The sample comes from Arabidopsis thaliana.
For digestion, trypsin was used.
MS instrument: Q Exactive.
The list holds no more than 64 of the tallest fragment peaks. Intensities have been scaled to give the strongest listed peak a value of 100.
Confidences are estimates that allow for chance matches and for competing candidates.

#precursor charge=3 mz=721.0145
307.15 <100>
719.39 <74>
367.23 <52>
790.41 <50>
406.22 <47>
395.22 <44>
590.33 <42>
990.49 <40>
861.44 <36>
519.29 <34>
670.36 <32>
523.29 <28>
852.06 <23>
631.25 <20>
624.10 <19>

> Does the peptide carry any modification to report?
Yes. On the peptide: cyclisation to pyroglutamate on the N-terminus and carbamidomethylation on C18.

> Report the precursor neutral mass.
2160.022 Da [(m/z − 1.00728) × 3].

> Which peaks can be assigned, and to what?
406.22: y3, 519.29: y4, 590.33: y5, 719.39: y6, 790.41: y7, 861.44: y8, 990.49: y9, 395.22: b4, 523.29: b5, 670.36: b6, 367.23: a4

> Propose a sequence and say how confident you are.
(-17.03)-QALVQFENEEEAAEALVC(+57.02)K
ID confidence: 0.99
Alternatives: none

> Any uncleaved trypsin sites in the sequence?
Zero.

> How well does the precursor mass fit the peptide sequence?
Calculation gives m/z 721.0088, hence an error of +7.9 ppm.

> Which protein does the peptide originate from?
Polypyrimidine tract-binding protein homolog 3 (At1g43190, Q6ICX4), residues 394 to 412 (other genes whose proteins hold it: 3).